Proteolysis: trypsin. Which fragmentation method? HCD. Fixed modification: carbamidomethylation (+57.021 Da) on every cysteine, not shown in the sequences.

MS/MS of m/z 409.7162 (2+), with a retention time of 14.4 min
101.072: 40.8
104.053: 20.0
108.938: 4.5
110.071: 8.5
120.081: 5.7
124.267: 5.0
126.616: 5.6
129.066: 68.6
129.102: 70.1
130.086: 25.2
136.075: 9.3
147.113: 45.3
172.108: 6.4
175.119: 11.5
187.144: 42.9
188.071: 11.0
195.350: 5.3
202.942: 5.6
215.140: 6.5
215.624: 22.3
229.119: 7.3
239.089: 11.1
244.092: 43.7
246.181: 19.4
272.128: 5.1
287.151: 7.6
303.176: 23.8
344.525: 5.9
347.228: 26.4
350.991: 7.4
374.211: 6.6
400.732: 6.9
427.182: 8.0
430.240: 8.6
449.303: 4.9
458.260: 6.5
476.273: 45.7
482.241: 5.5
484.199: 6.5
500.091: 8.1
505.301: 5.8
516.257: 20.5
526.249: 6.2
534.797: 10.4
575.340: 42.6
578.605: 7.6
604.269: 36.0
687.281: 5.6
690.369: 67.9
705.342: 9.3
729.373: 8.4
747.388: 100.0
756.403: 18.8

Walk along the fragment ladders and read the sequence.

The precursor ion (m/z 409.7162, charge 2+) has a neutral mass of 817.418 Da.

Reading the y ions from the C-terminus, with water plus a proton (19.018) as the start:
y1 147.113: +128.095 = K
y2 246.181: +99.068 = V
y3 347.228: +101.047 = T
y4 476.273: +129.045 = E
y5 575.340: +99.067 = V
y6 690.369: +115.029 = D
y7 747.388: +57.019 = G
What remains between the final y ion and the whole peptide (MH+)? 71.04 = A

b series, reading in from the N-terminus, initial value a proton (1.007):
b 129.066: +128.059 = possibly Q, or A + G (order not shown)
b 244.092: +115.026 = D

It matches AGDVETVK, which is 817.418 Da by calculation.

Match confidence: confident, 99%
Peak assignments: 101.072: a2+, 129.066: b2+, 129.102: y1-H2O+, 130.086: y1-NH3+, 147.113: y1+, 229.119: int VE, 244.092: b3+, 246.181: y2+, 347.228: y3+, 458.260: y4-H2O+, 476.273: y4+, 575.340: y5+, 690.369: y6+, 729.373: y7-H2O+, 747.388: y7+